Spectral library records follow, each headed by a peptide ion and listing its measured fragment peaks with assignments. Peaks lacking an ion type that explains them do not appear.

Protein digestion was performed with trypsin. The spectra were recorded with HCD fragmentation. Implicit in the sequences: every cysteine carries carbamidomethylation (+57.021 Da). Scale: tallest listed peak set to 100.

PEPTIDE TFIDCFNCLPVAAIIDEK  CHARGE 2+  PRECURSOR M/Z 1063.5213
221.1289;58(a2) 249.1240;46(b2) 258.1468;9(y2-H2O) 268.1674;8(int. PVA) 275.0812;4(int. NC) 276.0651;9(int. DC)
276.1554;23(y2) 339.2036;10(int. PVAA) 362.2079;7(b3) 389.1503;9(int. IDC) 391.1842;25(y3) 422.1499;9(int. CFN)
452.2879;18(int. PVAAI) 477.2377;13(b4) 504.2669;34(y4) 565.3749;9(int. PVAAII) 617.3501;21(y5) 688.3900;19(y6)
759.4223;26(y7) 955.5498;100(y9) 1058.4182;7(b8) 1068.6294;24(y10) 1228.6608;21(y11) 1342.7145;25(y12)
1489.7701;8(y13) 1490.7649;10(y13+i) 1649.8041;7(y14) 1764.8086;14(y15)
Match confidence: 99%